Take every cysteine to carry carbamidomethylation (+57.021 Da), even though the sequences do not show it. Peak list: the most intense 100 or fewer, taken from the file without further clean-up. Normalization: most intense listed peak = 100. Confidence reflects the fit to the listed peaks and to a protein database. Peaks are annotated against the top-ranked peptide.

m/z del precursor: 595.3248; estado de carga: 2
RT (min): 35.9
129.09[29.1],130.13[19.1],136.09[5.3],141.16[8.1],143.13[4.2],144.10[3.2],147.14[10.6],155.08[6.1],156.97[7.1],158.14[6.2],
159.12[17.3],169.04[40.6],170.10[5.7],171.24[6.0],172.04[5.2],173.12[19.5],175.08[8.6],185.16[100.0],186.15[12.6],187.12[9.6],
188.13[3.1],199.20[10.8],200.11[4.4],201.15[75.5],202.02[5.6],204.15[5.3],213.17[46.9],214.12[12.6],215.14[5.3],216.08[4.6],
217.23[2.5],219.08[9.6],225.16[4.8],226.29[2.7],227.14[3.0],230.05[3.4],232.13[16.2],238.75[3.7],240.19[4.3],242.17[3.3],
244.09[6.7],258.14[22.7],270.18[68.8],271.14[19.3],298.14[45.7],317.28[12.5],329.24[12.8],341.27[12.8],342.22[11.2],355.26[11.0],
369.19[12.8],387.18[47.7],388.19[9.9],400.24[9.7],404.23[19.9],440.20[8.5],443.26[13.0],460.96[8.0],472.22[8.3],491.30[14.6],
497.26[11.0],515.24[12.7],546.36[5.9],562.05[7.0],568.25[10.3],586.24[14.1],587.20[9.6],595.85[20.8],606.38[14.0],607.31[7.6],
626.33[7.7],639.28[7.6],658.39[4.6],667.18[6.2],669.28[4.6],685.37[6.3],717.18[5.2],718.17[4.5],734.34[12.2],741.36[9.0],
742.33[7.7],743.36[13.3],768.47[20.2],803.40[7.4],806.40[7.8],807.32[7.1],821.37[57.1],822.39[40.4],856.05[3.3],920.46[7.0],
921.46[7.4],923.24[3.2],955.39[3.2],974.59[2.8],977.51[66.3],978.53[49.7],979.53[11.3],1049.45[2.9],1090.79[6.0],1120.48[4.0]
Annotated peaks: y1 = 147.14, y3 = 317.28, y4 = 404.23, y5 = 491.30, y6 = 606.38, y7 = 734.34, y8 = 821.37, y9 = 920.46, y9²⁺ = 460.96, y10 = 977.51, b2 = 213.17, b3 = 270.18, b4 = 369.19, y1-H2O = 129.09, y8-H2O = 803.40, b8-H2O = 768.47, a2 = 185.16, a4 = 341.27, parent-H2O²⁺ = 586.24, y10+i = 978.53
Assignment: VLGVSQDSSGLK
ID confidence: 0.85
Lower-ranked matches: VLGVSQDSSLGK (prob. 0.10)
Two adjacent residues could be the other way round.
PTMs: none
Calculated mass: 1188.6350 Da
Precursor mass error: +0.0 ppm
Intensity explained: 41%
Bond coverage: 9 of 11
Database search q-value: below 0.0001
Protein: FAD dependent oxidoreductase (MSMEI_0621, I7FWQ6)
Taxon: Mycolicibacterium smegmatis
Order not fixed by the main ion series: V1-L2, G10-L11

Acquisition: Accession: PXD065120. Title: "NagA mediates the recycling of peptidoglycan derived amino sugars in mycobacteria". Sample species: Mycolicibacterium smegmatis. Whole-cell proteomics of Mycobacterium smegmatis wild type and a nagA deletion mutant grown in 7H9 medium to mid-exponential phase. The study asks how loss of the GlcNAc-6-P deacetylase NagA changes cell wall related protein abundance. Recorded for this sample: material: whole cells; medium: Middlebrook 7H9; time: mid-exponential phase (OD600 0.8); genotype: nagA deletion mutant. enzyme=trypsin. Data acquired on Orbitrap Fusion. Fragments were measured at unit resolution, so match them within 0.5 m/z.